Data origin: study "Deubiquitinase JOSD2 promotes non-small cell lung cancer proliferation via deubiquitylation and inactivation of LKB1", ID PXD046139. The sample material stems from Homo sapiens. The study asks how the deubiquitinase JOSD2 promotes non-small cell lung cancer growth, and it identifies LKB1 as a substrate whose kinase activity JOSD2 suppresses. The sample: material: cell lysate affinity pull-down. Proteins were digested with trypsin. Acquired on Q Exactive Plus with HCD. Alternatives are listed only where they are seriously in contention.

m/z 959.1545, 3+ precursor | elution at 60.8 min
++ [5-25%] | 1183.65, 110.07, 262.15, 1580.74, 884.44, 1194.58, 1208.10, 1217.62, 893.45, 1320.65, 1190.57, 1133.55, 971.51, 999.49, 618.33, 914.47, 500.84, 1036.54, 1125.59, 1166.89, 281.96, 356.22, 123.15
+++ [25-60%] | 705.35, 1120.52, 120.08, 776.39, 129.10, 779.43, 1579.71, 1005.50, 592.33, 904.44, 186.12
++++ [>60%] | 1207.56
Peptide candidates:
#1 GKIPENLGLNFISGDISDTQASNELSR (90%)
PTMs: none | Formula: C122H199N35O45 | Calculated monoisotopic mass: 2874.4359 Da | Precursor mass error: +2.0 ppm | Share of listed intensity explained: 57% | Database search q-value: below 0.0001 | Taxon: Homo sapiens | Residues the ladder does not order: G1-K2, I3-F11, S13-D15, N23-L25, S26-R27
Peak labels: y2 262.15, y5 618.33, y6 705.35, y7 776.39, y8 904.44, y9 1005.50, y10 1120.52, y11 1207.56, y12 1320.65, y15 1579.71, b2 186.12, b11 1183.65, b11++ 592.33, immonium F 120.08